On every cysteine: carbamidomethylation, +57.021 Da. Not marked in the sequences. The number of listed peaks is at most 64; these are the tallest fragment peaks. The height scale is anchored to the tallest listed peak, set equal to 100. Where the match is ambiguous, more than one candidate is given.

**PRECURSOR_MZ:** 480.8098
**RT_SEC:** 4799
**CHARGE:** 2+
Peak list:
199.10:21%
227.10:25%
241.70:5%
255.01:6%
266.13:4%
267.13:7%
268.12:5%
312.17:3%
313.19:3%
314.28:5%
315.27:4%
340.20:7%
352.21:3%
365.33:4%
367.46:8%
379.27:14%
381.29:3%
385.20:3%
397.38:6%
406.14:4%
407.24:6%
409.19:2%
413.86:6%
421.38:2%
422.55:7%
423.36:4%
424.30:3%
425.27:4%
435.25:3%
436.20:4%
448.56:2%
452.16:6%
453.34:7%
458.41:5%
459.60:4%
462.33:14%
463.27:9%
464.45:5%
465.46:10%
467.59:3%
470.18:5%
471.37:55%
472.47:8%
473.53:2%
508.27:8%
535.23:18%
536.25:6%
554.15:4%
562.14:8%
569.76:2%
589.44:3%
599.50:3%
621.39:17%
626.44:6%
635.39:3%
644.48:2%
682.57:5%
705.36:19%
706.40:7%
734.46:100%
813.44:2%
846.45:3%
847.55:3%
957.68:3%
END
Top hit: LIIITPYK
Confidence: 99%
Modified residues: none | Formula: C48H81N9O11 | Error: -0.5 ppm | Matched intensity: 47% | Backbone bonds with an ion: 4 of 7 | Order not shown by the fragments: P6-K8
Peak identities:
y6: 734.46
prec-18^2+: 471.37
b2: 227.10
a2: 199.10
y5: 621.39
y4: 508.27
b3: 340.20
b4: 453.34
y3: 407.24
b4-18: 435.25
a3: 312.17

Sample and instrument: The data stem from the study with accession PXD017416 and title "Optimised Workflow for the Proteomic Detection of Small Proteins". The origin of the sample is Bacillus subtilis subsp. subtilis str. 168. Conditions of this sample: strain: 168 trp+; material: cells; extract: trypsin digest; method: LTQ Orbitrap Elite, CID. The digest was prepared with trypsin. Note that fragmentation was by CID. Fragment m/z values are accurate only to about 0.5.